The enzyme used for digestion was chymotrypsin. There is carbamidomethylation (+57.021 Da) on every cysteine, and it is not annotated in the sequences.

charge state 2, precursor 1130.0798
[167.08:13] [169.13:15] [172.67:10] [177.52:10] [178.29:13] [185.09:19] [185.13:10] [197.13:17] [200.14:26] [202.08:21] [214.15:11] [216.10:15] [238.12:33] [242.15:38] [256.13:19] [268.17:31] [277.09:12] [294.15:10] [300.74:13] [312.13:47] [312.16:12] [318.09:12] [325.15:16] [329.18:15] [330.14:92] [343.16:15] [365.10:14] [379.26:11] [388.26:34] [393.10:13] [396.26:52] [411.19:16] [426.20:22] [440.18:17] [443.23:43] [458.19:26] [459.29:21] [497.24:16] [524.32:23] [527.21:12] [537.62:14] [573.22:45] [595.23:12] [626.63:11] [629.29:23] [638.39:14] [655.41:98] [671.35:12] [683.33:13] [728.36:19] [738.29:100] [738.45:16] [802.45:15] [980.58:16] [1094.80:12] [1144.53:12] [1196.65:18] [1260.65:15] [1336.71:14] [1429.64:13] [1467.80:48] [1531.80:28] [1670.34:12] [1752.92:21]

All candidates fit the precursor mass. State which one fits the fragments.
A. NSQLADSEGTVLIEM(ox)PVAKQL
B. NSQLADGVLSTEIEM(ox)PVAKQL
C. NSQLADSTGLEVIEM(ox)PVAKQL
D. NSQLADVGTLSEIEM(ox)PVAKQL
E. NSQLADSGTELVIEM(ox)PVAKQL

D: NSQLADVGTLSEIEM(ox)PVAKQL. b and y ions matched: 8 for A, 8 for B, 8 for C, 11 for D and 8 for E.

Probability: 99%
Identified fragments:
m/z 202.08: b2
m/z 242.15: y2-H2O
m/z 268.17: int. PVA
m/z 312.13: b3-H2O
m/z 329.18: int. SQL
m/z 330.14: b3
m/z 343.16: int. ADVG
m/z 388.26: y3
m/z 396.26: int. PVAK
m/z 426.20: b4-NH3
m/z 443.23: b4
m/z 459.29: y4
m/z 497.24: b5-NH3
m/z 524.32: int. PVAKQ
m/z 629.29: b6
m/z 638.39: y6-NH3
m/z 655.41: y6
m/z 728.36: b7
m/z 738.45: y7-CH4SO
m/z 802.45: y7
m/z 980.58: y9-CH4SO
m/z 1196.65: y11-CH4SO
m/z 1260.65: y11
m/z 1467.80: y14-CH4SO
m/z 1531.80: y14